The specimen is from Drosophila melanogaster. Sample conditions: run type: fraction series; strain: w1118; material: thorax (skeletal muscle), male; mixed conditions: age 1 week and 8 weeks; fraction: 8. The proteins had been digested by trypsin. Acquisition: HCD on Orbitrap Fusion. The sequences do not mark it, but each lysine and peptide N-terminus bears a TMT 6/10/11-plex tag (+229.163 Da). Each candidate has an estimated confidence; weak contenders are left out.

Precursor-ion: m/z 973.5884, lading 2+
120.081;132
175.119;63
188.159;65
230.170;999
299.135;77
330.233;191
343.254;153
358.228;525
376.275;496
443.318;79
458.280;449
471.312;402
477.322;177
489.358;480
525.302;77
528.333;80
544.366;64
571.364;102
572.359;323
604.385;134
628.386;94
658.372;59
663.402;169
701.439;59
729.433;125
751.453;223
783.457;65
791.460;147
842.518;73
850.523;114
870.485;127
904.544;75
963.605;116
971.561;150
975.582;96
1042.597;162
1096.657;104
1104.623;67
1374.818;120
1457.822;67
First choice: QITPNSILVFDLK
Confidence in the match: very high
Precursor error: -1.6 ppm; Cleavages seen: 11 of 12; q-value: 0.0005; From protein: Protein yellow (yellow-c, Q9VJQ3); Organism: Drosophila melanogaster; Order not fixed by the main ion series: P4-N5
Ion assignments: Imm-F at 120.081 | tag ion at 230.170 | int. PNS at 299.135 | a1 at 330.233 | b1 at 358.228 | y1 at 376.275 | a2 at 443.318 | b2 at 471.312 | y2 at 489.358 | int. PNSIL at 525.302 | a3 at 544.366 | b3 at 572.359 | y3 at 604.385 | y11-H2O++ at 729.433 | y4 at 751.453 | b5 at 783.457 | y5 at 850.523 | b6 at 870.485 | y6 at 963.605 | b8 at 1096.657 | y10 at 1374.818 | b11 at 1457.822
Likely also present: LDLGTLEAIQWTK, charge 2, m/z 973.57; its peaks: b2 at 458.280 | y2 at 477.322 | b3 at 571.364 | b4 at 628.386 | y3 at 663.402 | y4 at 791.460 | b6 at 842.518 | y5 at 904.544 | b7 at 971.561 | y6 at 975.582 | b8 at 1042.597 | y7 at 1104.623